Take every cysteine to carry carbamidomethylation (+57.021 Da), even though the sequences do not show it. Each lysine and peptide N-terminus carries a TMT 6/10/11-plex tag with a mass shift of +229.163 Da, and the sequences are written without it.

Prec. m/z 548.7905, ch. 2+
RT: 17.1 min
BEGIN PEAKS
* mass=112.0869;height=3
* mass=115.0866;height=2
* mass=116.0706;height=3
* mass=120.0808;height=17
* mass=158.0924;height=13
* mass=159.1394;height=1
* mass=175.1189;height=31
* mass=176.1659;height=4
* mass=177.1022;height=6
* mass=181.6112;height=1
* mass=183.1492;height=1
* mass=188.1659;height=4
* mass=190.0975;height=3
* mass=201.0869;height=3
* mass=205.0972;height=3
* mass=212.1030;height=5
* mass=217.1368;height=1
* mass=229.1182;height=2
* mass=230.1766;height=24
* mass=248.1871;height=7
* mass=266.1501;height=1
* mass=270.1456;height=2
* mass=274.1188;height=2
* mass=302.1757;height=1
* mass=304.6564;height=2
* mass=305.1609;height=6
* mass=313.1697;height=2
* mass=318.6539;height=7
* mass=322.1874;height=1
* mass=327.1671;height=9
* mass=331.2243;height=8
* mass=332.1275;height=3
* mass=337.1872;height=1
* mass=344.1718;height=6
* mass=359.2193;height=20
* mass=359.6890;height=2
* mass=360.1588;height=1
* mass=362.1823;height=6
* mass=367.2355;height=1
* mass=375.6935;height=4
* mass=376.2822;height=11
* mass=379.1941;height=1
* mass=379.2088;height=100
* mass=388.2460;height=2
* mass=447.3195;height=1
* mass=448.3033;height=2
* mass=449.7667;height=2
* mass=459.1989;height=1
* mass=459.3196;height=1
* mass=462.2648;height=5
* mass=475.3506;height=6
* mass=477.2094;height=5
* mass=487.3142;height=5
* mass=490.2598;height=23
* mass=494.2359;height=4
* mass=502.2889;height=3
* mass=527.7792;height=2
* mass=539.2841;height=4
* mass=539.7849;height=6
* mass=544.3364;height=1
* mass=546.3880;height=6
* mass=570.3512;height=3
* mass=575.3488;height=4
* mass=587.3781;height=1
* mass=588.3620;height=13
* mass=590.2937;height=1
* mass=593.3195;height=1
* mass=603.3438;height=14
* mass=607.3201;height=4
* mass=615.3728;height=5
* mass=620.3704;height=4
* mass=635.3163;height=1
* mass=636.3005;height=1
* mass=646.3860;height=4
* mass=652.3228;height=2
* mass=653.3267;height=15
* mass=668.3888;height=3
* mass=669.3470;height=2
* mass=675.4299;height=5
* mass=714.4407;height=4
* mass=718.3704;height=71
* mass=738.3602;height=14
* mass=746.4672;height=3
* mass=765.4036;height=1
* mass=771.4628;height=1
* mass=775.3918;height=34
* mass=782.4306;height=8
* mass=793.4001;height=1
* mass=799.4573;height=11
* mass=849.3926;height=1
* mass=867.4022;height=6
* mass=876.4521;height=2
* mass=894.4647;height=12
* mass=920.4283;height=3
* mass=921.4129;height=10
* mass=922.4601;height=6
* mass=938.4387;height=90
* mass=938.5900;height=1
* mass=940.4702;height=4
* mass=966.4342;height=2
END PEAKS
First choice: EMVEGFR (confidence 70%)
Annotation: y1 = 175.1189 | y2 = 322.1874 | y3 = 379.2088 | y5 = 607.3201 | y6 = 738.3602 | b1 = 359.2193 | b2 = 490.2598 | b4 = 718.3704 | b5 = 775.3918 | b6 = 922.4601 | y1-NH3 = 158.0924 | y2-NH3 = 305.1609 | y3-NH3 = 362.1823 | y5-NH3 = 590.2937 | a1 = 331.2243 | a2 = 462.2648 | a6 = 894.4647 | prec-H2O++ = 539.7849 | GF-CO internal = 177.1022 | GF internal = 205.0972 | VE internal = 229.1182 | MVE internal = 360.1588 | imm(R-NH3) = 112.0869 | imm(F) = 120.0808

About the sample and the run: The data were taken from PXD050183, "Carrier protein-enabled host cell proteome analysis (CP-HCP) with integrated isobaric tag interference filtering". Biological source: Escherichia coli. Sample details: strain: DH5-alpha; material: cell lysate digest; medium: LB broth. Proteins were proteolysed with trypsin. The peptide ions were fragmented by HCD; the mass spectrometer was Orbitrap Fusion.